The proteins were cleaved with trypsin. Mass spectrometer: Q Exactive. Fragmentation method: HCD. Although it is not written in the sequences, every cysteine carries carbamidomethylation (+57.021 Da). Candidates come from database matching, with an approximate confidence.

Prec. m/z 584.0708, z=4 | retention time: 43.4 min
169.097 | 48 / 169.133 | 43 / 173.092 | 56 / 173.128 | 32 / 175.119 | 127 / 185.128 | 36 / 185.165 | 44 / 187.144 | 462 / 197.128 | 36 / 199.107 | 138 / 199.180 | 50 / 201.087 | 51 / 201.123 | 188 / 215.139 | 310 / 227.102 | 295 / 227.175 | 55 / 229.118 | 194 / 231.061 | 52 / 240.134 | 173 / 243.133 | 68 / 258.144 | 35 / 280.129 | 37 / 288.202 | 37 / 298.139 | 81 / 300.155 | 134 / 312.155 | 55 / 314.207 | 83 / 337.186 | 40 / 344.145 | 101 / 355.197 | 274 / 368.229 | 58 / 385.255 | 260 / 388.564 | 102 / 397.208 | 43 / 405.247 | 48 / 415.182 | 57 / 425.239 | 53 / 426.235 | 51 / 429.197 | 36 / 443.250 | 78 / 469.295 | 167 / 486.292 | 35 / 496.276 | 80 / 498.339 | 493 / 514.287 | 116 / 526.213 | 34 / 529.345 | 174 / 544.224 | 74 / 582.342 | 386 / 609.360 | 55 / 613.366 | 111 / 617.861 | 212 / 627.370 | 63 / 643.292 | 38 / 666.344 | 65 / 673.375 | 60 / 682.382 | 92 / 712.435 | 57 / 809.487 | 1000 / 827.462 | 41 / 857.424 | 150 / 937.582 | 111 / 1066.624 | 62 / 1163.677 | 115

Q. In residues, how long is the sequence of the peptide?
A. Residue count: 21.

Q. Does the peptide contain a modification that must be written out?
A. No.

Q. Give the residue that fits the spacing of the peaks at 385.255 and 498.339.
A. The two peaks differ by 113.084; this matches leucine or isoleucine (L/I), residue mass 113.084.

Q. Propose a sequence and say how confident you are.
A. TLVEALDDLEAPEKPVDLPLR (prob. 99%)

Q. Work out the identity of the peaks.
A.
175.119: y1+
288.202: y2+
385.255: y3+
498.339: y4+
613.366: y5+
712.435: y6+
809.487: y7+
405.247: y7++
937.582: y8+
469.295: y8++
1066.624: y9+
1163.677: y10+
582.342: y10++
388.564: y10+++
617.861: y11++
682.382: y12++
215.139: b2+
314.207: b3+
443.250: b4+
514.287: b5+
627.370: b6+
857.424: b8+
368.229: y3-NH3+
673.375: y12-H2O++
197.128: b2-H2O+
425.239: b4-H2O+
496.276: b5-H2O+
609.360: b6-H2O+
187.144: a2+
486.292: a5+
169.097: AP internal
173.092: EA-CO internal
185.128: AL internal
199.107: PE-CO internal
201.087: EA internal
201.123: VE-CO internal
227.102: PE internal
229.118: VE internal
231.061: DD internal
240.134: EK-H2O internal
243.133: LE internal
258.144: EK internal
280.129: EAP-H2O internal
298.139: EAP internal
300.155: VEA internal
312.155: PVD internal
337.186: PEK-H2O internal
344.145: LDD internal
355.197: PEK internal
415.182: ALDD internal
426.235: APEK internal
429.197: EALD internal
666.344: PEKPVD internal

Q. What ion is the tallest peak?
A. What appears at m/z 809.487 is y7+, namely the last 7 residues (PVDLPLR), charge 1+.

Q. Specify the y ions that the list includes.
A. y1, y2, y3, y4, y5, y6, y7, y8, y9, y10, y11 and y12.